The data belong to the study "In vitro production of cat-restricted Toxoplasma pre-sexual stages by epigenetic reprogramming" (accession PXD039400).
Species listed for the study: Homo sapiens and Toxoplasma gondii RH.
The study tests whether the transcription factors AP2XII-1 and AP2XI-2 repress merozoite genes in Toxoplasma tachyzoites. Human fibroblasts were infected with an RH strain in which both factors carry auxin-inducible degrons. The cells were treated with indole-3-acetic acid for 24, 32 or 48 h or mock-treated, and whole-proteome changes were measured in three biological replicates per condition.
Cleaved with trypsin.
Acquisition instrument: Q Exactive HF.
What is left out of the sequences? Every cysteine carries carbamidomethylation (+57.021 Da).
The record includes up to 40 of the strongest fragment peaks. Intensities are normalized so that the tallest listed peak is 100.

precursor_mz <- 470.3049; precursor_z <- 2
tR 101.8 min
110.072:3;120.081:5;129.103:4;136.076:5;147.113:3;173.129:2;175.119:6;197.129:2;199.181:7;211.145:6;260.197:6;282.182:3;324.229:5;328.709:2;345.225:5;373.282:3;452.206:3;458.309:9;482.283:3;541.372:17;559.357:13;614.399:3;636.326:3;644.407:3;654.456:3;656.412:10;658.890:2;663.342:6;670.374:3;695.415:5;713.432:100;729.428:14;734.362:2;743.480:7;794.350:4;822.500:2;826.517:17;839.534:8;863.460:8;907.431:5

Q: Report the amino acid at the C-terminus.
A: Arginine, i.e. R.

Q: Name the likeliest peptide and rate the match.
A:
1. LLGPTLIGR, probability 99%

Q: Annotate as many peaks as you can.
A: 175.12 (y1); 199.18 (a2); 328.71 (y6 2+); 345.23 (y3); 458.31 (y4); 559.36 (y5); 656.41 (y6); 695.42 (y7-H2O); 713.43 (y7); 826.52 (y8)

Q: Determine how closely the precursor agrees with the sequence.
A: The calculated m/z equals 470.3029; accordingly, the error equals +4.2 ppm.